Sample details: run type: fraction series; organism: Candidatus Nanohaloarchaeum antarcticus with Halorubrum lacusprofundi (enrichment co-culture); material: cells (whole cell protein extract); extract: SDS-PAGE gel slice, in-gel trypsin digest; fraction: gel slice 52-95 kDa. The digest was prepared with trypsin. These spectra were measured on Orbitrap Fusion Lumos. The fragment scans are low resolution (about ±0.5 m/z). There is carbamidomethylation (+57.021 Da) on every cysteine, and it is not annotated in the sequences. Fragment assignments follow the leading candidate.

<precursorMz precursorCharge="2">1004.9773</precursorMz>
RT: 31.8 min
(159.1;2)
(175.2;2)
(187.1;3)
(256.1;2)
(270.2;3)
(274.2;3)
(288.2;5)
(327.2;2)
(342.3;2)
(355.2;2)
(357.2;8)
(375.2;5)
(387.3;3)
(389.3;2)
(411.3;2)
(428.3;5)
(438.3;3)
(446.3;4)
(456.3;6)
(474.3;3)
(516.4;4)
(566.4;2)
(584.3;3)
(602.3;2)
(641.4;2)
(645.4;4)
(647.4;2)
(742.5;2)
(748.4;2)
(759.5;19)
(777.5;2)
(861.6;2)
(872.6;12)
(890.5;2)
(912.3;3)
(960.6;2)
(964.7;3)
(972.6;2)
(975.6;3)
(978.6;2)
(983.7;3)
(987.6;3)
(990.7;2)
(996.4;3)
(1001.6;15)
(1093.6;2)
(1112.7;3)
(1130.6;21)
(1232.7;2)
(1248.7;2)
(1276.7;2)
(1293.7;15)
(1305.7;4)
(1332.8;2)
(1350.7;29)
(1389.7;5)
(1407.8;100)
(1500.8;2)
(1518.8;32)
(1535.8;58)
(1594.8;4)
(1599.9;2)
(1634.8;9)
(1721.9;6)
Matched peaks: {"y12": 1407.8, "y13": 1535.8, "y13-17": 1518.8, "y11": 1350.7, "y9": 1130.6, "y6": 759.5, "y10": 1293.7, "y8": 1001.6, "y7": 872.6, "y14": 1634.8, "b4-18": 357.2, "b5-18": 456.3, "y15": 1721.9, "b4": 375.2, "y12-18": 1389.7, "b3": 288.2, "y4": 516.4, "a15": 1594.8, "y5": 645.4, "a5": 446.3, "y3": 387.3, "y9-18": 1112.7, "y8-18": 983.7, "b6-18": 584.3, "y2": 274.2, "b5": 474.3, "b3-18": 270.2, "b2": 159.1, "y6-17": 742.5, "y1": 175.2, "y11-18": 1332.8, "b6": 602.3, "b12-18": 1232.7, "b7-18": 641.4, "y10-17": 1276.7}
Leading candidate: TGESVQGGYEEINEEIVR
How sure: confident, 99%
Alternative assignments: none in contention
Calculated monoisotopic mass: 2007.9385 Da
Mass error: +0.8 ppm
Share of listed intensity explained: 86%
Bond coverage: 16 of 17
Residues whose order the peaks leave open: T1-G2